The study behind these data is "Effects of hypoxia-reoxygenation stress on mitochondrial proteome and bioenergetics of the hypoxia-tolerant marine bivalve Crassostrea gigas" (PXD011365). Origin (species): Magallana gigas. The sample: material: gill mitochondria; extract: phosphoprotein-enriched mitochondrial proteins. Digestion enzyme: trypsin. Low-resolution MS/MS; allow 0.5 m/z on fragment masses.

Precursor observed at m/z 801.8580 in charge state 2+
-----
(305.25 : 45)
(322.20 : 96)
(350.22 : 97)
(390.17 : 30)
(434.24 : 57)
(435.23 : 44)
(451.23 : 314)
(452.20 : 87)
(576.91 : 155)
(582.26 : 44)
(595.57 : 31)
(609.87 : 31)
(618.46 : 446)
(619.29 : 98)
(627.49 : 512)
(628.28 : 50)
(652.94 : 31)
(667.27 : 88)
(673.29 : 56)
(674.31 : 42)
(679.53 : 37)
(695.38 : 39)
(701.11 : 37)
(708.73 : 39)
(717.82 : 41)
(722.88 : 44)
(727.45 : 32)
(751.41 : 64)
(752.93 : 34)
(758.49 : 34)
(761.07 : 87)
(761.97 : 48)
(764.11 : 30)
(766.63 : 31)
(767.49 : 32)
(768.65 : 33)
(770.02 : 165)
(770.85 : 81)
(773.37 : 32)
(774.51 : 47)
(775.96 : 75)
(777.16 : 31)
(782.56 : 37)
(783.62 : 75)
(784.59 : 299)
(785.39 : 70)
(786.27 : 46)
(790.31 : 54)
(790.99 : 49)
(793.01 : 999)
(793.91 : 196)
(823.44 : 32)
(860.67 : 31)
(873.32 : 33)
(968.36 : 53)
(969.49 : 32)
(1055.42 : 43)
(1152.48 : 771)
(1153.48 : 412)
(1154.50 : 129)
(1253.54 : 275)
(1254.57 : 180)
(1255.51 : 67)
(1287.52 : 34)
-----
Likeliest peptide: WYTPSGSEIM(ox)SSNK, firm
Modifications: oxidation on M10; Calculated mass: 1601.7032 Da; Matched intensity: 63%; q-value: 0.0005
Fragment assignments: {"a2": 322.20, "b2": 350.22, "y4": 435.23, "b3": 451.23, "b3 13C": 452.20, "y11++": 576.91, "y5": 582.26, "y12-H2O++": 618.46, "y12++": 627.49, "y6": 695.38, "parent-H2O++": 793.01, "y9": 968.36, "y9 13C": 969.49, "y10": 1055.42, "y11": 1152.48, "y11 13C": 1153.48, "y12": 1253.54, "y12 13C": 1254.57, "b11": 1255.51}